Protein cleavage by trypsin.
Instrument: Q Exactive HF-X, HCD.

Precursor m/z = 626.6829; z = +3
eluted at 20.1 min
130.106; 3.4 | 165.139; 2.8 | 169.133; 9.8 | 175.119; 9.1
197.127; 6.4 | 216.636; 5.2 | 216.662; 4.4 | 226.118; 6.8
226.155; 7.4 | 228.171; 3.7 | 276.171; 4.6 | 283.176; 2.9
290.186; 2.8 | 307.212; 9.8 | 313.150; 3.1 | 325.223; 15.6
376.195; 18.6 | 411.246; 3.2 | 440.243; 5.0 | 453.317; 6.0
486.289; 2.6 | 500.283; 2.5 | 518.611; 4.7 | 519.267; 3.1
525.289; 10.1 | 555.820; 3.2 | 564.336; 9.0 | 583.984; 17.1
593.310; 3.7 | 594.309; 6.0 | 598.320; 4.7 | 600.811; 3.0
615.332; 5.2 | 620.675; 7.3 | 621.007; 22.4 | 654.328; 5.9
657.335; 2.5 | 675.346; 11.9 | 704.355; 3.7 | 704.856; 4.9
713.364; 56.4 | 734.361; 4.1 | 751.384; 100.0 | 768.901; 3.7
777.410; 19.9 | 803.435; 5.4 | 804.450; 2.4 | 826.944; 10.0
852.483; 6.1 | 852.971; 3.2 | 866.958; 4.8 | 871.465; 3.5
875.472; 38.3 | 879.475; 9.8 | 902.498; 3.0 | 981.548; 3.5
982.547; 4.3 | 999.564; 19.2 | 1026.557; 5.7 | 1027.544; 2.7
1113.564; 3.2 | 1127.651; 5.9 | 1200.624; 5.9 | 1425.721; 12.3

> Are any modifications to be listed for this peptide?
No.

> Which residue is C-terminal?
Residue: arginine (R).

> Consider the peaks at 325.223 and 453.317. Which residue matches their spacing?
Subtraction gives 128.094, which matches the residue mass of lysine (K) (128.095).

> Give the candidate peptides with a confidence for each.
KPVKPQSSFKPENHVR (99%)

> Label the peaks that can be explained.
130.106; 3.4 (unassigned) | 165.139; 2.8 (unassigned) | 169.133; 9.8 (internal PV-CO) | 175.119; 9.1 (y1)
197.127; 6.4 (internal PV) | 216.636; 5.2 (unassigned) | 216.662; 4.4 (unassigned) | 226.118; 6.8 (internal PQ)
226.155; 7.4 (b2) | 228.171; 3.7 (internal VK) | 276.171; 4.6 (internal FK) | 283.176; 2.9 (unassigned)
290.186; 2.8 (unassigned) | 307.212; 9.8 (b3-H2O) | 313.150; 3.1 (internal PQS) | 325.223; 15.6 (b3)
376.195; 18.6 (y6 2+) | 411.246; 3.2 (y3) | 440.243; 5.0 (y7 2+) | 453.317; 6.0 (b4)
486.289; 2.6 (unassigned) | 500.283; 2.5 (b9 2+) | 518.611; 4.7 (y13 3+) | 519.267; 3.1 (unassigned)
525.289; 10.1 (y4) | 555.820; 3.2 (b10-NH3 2+) | 564.336; 9.0 (b10 2+) | 583.984; 17.1 (y15 3+)
593.310; 3.7 (unassigned) | 594.309; 6.0 (unassigned) | 598.320; 4.7 (unassigned) | 600.811; 3.0 (y10 2+)
615.332; 5.2 (unassigned) | 620.675; 7.3 (p-H2O 3+) | 621.007; 22.4 (p-NH3 3+) | 654.328; 5.9 (y5)
657.335; 2.5 (unassigned) | 675.346; 11.9 (internal PQSSFK) | 704.355; 3.7 (y12-H2O 2+) | 704.856; 4.9 (y12-NH3 2+)
713.364; 56.4 (y12 2+) | 734.361; 4.1 (y6-NH3) | 751.384; 100.0 (y6) | 768.901; 3.7 (y13-NH3 2+)
777.410; 19.9 (y13 2+) | 803.435; 5.4 (unassigned) | 804.450; 2.4 (unassigned) | 826.944; 10.0 (y14 2+)
852.483; 6.1 (b8) | 852.971; 3.2 (unassigned) | 866.958; 4.8 (y15-NH3 2+) | 871.465; 3.5 (unassigned)
875.472; 38.3 (y15 2+) | 879.475; 9.8 (y7) | 902.498; 3.0 (unassigned) | 981.548; 3.5 (b9-H2O)
982.547; 4.3 (b9-H2O isotope) | 999.564; 19.2 (b9) | 1026.557; 5.7 (y8) | 1027.544; 2.7 (unassigned)
1113.564; 3.2 (unassigned) | 1127.651; 5.9 (b10) | 1200.624; 5.9 (unassigned) | 1425.721; 12.3 (y12)